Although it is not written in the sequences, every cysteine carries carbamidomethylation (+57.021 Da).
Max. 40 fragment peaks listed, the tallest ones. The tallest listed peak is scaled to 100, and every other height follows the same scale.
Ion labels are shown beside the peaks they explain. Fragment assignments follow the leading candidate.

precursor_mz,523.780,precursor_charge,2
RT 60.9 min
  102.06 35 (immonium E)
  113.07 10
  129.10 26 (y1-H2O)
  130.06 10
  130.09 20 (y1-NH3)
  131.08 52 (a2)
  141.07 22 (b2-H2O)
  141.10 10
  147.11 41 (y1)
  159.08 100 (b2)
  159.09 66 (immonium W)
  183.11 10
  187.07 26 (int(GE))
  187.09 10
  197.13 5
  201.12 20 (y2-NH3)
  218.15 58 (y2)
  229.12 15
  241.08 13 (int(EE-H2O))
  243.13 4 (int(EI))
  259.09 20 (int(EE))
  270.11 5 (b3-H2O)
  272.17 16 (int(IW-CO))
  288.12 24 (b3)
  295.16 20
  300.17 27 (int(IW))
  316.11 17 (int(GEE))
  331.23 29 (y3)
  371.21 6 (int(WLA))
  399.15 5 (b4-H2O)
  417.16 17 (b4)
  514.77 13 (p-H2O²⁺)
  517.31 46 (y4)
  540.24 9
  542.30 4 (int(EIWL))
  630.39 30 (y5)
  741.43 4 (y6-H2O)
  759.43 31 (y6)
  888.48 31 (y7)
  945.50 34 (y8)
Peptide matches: {"TGEEIWLAK": "firm"}
Modified residues: none; Formula: C48H75N11O15; Intensity explained: 90%; Backbone bonds with an ion: 8 of 8; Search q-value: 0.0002; From protein: TAR DNA-binding protein 43 N-terminal domain-containing protein (Bm9363, A0A4E9F1C6); Residues: 1972-1980; Neutral mass: 1045.545 Da

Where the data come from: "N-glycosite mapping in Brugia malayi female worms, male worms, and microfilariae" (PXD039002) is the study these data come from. Sample: Brugia malayi. Worm lysis in SDS/DTT, FASP trypsin digestion, optional Fbs1-GYR N-glycopeptide enrichment, PNGase F deglycosylation in 18O water; nanoLC C18 (Aurora 25 cm) 180 min gradient, Q Exactive, top-10 stepped-energy HCD, technical triplicates. Experimental condition: material: whole worms; time: adult female; treatment: PNGase F deglycosylation in 18O water; extract: total tryptic peptides (no enrichment). Proteolysis was carried out with trypsin. Spectra were recorded on Q Exactive using HCD fragmentation.